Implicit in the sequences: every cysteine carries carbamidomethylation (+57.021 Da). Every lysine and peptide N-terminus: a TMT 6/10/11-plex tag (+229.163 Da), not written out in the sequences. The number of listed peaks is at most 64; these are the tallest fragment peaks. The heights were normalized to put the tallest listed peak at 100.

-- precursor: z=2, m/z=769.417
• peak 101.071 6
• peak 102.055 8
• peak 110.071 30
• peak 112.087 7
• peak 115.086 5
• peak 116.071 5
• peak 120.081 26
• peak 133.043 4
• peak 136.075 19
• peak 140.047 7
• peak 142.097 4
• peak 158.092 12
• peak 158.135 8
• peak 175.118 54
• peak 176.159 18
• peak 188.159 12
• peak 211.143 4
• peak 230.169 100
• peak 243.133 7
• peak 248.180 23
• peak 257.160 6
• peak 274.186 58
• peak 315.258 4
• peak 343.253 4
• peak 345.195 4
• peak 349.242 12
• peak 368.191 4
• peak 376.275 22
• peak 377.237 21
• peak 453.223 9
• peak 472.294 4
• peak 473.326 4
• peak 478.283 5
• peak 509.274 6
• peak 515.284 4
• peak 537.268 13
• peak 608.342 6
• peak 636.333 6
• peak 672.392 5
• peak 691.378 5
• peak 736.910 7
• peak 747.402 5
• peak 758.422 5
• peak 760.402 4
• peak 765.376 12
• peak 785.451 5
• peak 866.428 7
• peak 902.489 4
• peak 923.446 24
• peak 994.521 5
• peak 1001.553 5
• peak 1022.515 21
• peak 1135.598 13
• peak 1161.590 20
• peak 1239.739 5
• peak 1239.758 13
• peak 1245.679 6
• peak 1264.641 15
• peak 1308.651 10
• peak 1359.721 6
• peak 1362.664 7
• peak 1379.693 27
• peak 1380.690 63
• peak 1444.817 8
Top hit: FCVQ[Deamidated]TGVLEVR - 99%
Intensity explained: 56%
Backbone bonds with an ion: 10 of 10
Protein match: Laminin subunit gamma-1 (NEMVEDRAFT_v1g119462, A7SIF3)
Position in protein: 57-67
Observed mass: 1536.819 Da
Ions assigned:
| m/z | ion |
|---|---|
| 102.055 | immonium E |
| 112.087 | immonium R-NH3 |
| 120.081 | immonium F |
| 133.043 | immonium C(cam) |
| 158.092 | y1-NH3 |
| 175.118 | y1 |
| 230.169 | whole tag |
| 243.133 | LE internal |
| 257.160 | y2-NH3 |
| 274.186 | y2 |
| 349.242 | a1 |
| 377.237 | b1 |
| 509.274 | a2 |
| 537.268 | b2 |
| 608.342 | a3 |
| 636.333 | b3 |
| 760.402 | p-H2O++ |
| 765.376 | b4 |
| 866.428 | b5 |
| 902.489 | y8 |
| 923.446 | b6 |
| 994.521 | a7 |
| 1001.553 | y9 |
| 1022.515 | b7 |
| 1135.598 | b8 |
| 1161.590 | y10 |
| 1264.641 | b9 |

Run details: The sample originates from Nematostella vectensis. Conditions of this sample: material: decellularized mesoglea (extracellular matrix). Proteolysis: trypsin. The instrument used was Q Exactive.